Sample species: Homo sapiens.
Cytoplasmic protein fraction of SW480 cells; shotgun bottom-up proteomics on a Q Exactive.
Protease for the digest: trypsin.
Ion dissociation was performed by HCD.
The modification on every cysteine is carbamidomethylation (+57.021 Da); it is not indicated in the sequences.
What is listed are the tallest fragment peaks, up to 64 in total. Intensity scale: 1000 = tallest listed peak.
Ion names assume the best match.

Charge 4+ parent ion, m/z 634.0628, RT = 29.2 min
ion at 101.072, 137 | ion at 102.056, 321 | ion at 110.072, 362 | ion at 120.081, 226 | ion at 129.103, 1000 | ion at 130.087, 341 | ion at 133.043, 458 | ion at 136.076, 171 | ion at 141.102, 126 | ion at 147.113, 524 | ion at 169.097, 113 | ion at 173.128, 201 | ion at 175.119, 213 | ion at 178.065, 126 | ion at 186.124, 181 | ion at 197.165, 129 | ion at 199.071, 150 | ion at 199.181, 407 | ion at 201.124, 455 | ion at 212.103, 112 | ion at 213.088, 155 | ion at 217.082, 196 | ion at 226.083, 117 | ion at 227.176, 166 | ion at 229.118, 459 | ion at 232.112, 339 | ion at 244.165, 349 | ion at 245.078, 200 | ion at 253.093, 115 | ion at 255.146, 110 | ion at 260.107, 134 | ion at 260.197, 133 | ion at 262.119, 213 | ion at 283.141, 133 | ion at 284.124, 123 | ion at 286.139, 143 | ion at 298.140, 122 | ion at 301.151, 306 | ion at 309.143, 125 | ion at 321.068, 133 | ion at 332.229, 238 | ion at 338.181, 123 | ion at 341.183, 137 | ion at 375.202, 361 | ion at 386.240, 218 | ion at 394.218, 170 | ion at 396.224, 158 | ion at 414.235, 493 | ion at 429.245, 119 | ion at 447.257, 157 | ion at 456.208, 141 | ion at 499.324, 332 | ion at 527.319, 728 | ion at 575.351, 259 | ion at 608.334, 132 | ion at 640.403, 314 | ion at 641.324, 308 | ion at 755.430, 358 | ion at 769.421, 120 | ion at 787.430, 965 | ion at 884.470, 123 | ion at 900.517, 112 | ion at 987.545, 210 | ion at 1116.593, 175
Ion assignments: 147.113 y1; 332.229 y3; 447.257 y4; 575.351 y5; 787.430 y7; 394.218 y7^2; 900.517 y8; 987.545 y9; 1116.593 y10; 608.334 y11^2; 186.124 b2; 301.151 b3; 414.235 b4; 527.319 b5; 640.403 b6; 755.430 b7; 884.470 b8; 129.103 y1-H2O; 130.087 y1-NH3; 429.245 y4-H2O; 769.421 y7-H2O; 169.097 b2-NH3; 283.141 b3-H2O; 284.124 b3-NH3; 396.224 b4-H2O; 386.240 a4; 499.324 a5; 173.128 internal SL-CO; 199.071 internal ES-H2O; 199.181 internal IL-CO; 201.124 internal SL; 213.088 internal PD; 217.082 internal ES; 227.176 internal IL; 229.118 internal DI; 232.112 internal CV-CO; 245.078 internal DE; 260.107 internal CV; 286.139 internal GDI; 321.068 internal CC; 341.183 internal PDK; 456.208 internal PDKD; 641.324 internal PDKDGK; 102.056 Imm-E; 133.043 Imm-C(cam)
Suggested sequence: KGDILLDENCCVESLPDKDGKK (confidence 98%)
Mods: only the fixed ones
Mass error: +0.8 ppm
Bond coverage: 16 of 21
Protein: Switch-associated protein 70 (SWAP70, Q9UH65)
Protein positions: 251-272
Taxon: Homo sapiens